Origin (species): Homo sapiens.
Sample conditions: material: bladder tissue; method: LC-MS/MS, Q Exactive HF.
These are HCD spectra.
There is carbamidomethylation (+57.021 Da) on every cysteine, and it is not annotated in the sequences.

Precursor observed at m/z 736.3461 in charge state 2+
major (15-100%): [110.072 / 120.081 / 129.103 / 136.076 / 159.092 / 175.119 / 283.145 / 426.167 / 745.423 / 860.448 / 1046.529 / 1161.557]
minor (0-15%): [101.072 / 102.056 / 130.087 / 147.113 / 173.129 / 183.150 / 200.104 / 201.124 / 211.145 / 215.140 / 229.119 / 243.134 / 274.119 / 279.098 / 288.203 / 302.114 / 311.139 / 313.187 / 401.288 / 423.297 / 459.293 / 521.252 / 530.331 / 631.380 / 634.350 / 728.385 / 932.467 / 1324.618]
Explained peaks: 120.081 imm F; 136.076 imm Y; 283.145 a2; 1161.557 y9; 1046.529 y8; 860.448 y7; 175.119 y1; 745.423 y6; 426.167 b3; 159.092 imm W; 311.139 b2; 102.056 imm E; 401.288 y3; 530.331 y4; 631.380 y5; 215.140 internal EL-28; 274.119 internal DW-28; 279.098 internal YD; 243.134 internal EL; 288.203 y2; 1324.618 y10; 302.114 internal DW
Shortlist: {"FYDWDNTELIR": "very strong"}
PTMs: none; Monoisotopic mass: 1470.6779 Da; Mass error: -0.2 ppm; Cleavages seen: 10 of 10; Protein match: Coatomer subunit beta' (COPB2, P35606); Precursor neutral mass: 1470.678 Da